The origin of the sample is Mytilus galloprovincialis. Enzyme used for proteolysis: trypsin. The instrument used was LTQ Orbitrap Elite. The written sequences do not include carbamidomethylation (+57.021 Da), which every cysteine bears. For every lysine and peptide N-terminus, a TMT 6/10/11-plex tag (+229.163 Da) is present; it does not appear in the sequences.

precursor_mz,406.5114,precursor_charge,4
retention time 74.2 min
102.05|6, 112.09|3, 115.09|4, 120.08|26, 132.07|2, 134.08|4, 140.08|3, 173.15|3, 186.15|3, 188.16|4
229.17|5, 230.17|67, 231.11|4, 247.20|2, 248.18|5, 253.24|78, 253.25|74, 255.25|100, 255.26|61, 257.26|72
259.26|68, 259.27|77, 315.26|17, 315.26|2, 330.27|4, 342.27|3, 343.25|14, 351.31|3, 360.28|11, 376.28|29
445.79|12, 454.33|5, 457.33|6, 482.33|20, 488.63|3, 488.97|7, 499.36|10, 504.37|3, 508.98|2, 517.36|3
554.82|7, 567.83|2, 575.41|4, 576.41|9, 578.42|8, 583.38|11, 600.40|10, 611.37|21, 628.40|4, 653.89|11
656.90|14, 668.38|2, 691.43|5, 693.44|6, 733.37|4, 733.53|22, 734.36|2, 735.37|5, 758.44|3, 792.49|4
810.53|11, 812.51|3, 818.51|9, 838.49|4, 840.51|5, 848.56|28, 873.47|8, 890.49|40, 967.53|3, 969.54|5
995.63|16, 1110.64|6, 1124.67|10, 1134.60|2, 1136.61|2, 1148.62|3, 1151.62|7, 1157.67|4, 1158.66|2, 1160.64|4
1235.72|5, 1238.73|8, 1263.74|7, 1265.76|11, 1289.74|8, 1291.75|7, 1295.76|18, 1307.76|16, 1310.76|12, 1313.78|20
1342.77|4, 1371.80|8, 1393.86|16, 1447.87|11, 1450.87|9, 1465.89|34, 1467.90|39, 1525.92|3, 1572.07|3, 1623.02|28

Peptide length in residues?
Length: 7 residues.

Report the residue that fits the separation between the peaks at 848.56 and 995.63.
The gap comes to 147.07. The residue that fits is phenylalanine (F), residue mass 147.07.

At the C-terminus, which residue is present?
K (lysine).

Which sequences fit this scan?
IREFDKK - near certain

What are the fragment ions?
imm E = 102.05; imm R-NH3 = 112.09; imm F = 120.08; cleaved tag = 230.17; a1 = 315.26; b1 = 343.25; y1 = 376.28; b2-NH3 = 482.33; b2 = 499.36; a3 = 600.40; b3-NH3 = 611.37; b3 = 628.40; y2 = 733.53; b4-NH3 = 758.44; y3 = 848.56; b5-NH3 = 873.47; b5 = 890.49; y4 = 995.63; y5 = 1124.67; y6-NH3 = 1263.74; precursor = 1623.02

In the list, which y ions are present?
y1, y2, y3, y4 and y5.

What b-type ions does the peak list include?
b1, b2, b3 and b5.

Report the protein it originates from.
ATP synthase-coupling factor 6, mitochondrial (MGAL_10B092373A, A0A8B6GBE6), residues 50 to 56 (shared; other genes: 1).

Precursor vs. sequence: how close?
Against the calculated m/z of 406.5104, the error is +2.5 ppm.